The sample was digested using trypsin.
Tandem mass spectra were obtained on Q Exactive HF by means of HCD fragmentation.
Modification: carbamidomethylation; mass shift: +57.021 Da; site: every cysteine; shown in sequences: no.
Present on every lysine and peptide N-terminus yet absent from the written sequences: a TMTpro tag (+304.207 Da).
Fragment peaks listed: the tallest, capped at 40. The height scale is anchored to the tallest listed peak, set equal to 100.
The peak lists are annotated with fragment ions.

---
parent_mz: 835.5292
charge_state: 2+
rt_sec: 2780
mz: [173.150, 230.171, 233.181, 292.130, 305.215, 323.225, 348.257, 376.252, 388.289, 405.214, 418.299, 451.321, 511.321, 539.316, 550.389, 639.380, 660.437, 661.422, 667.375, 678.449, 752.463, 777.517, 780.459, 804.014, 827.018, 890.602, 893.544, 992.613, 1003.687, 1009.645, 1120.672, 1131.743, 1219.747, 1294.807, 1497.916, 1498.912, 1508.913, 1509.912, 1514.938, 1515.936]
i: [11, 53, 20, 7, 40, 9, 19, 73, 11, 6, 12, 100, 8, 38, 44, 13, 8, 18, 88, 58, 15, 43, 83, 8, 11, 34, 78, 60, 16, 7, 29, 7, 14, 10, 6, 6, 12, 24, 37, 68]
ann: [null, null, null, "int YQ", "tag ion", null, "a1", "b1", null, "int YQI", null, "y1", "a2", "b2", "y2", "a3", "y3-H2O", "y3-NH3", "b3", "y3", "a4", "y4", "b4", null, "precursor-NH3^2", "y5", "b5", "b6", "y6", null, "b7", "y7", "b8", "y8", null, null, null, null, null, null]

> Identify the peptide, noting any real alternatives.
#1 AYQILVQVK | 0.99

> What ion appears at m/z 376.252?
m/z 376.252 corresponds to b1, i.e. the first residue (A), charge 1+.

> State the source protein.
Serine/threonine-protein phosphatase 5 (PPP5C, P53041), residues 209 to 217.

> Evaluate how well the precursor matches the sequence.
By calculation the m/z is 835.5285, which means an error of +0.9 ppm.